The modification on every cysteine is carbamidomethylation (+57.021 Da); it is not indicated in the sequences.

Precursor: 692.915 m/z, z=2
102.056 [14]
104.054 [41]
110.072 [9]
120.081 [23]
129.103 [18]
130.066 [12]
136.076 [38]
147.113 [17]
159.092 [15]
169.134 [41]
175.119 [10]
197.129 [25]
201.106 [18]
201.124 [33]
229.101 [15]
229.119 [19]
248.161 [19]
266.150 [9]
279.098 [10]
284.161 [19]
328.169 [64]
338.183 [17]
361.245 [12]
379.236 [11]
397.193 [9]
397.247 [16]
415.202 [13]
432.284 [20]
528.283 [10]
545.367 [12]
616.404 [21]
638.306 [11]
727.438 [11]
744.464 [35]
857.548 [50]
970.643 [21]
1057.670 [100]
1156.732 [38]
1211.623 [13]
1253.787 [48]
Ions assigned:
| m/z | ion |
|---|---|
| 147.113 | y1 +K |
| 248.161 | y2 +T |
| 361.245 | y3 +L |
| 432.284 | y4 +A |
| 545.367 | y5 +L |
| 616.404 | y6 +A |
| 744.464 | y7 +Q |
| 857.548 | y8 +I |
| 1057.670 | y10 +SL |
| 1156.732 | y11 +V |
| 1253.787 | y12 +P |
| 229.101 | b2 +MP |
| 328.169 | b3 +V |
| 415.202 | b4 +S |
| 528.283 | b5 +L |
| 129.103 | y1-H2O |
| 727.438 | y7-NH3 |
| 397.193 | b4-H2O |
| 201.106 | a2 |
| 169.134 | int PV-CO |
| 197.129 | int PV |
| 201.124 | int SL |
| 266.150 | int PVS-H2O |
| 284.161 | int PVS |
| 397.247 | int PVSL |
| 104.054 | imm M |
Sequence: MPVSLIQALALTK
Match confidence: near certain
Other candidates: n/a
Modifications: none | Molecular formula: C63H113N15O17S | Calculated monoisotopic mass: 1383.8160 Da | Share of listed intensity explained: 76% | Backbone bonds with an ion: 12 of 12 | From protein: Fumarate hydratase class II (fumC, A0A2T4Y140) | Protein's organism: Enterobacter cloacae | Observed mass: 1383.815 Da | Residues whose order the peaks leave open: none

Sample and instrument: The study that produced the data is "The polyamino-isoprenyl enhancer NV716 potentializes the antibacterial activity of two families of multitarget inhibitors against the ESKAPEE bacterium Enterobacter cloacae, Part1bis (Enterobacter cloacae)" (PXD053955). Species sampled: Enterobacter cloacae. Sample details: strain: ATCC 23355; material: cell lysate; extract: streptavidin enrichment of click-labelled proteins. Proteins were cut into peptides with trypsin. Mass spectrometer used: Q Exactive Plus. Charge deconvolution was applied to those fragments whose charge was readable.